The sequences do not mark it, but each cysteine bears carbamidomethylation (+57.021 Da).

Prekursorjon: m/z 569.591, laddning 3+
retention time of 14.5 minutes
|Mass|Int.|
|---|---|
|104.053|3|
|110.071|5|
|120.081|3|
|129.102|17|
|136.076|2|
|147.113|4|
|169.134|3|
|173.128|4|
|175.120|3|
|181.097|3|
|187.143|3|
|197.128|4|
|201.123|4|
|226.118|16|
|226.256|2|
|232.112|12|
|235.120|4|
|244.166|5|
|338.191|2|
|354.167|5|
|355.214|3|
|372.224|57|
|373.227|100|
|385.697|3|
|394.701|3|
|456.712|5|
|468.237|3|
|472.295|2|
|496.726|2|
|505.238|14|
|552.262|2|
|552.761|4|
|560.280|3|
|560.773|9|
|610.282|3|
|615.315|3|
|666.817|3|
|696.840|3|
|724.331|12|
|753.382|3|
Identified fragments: 175.120 is y1 +R; 552.761 is y8^2+; 610.282 is y9^2+ +D; 666.817 is y10^2+ +I; 724.331 is y11^2+ +D; 232.112 is a2
Top hit: CVDIDECRELNQR
Estimated probability: 90%
Alternatives: none in contention
Modified residues: only the fixed ones
Molecular formula: C66H111N23O26S2
Calculated monoisotopic mass: 1705.7512 Da
Bond coverage: 5 of 12
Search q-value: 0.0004
Source protein: Latent-transforming growth factor beta-binding protein 3 (LTBP3, Q9NS15)
Taxon: Homo sapiens

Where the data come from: Organism: Homo sapiens. Conditions of this sample: material: ancient tooth. Cleaved with trypsin. The mass spectrometer was Orbitrap Exploris 480.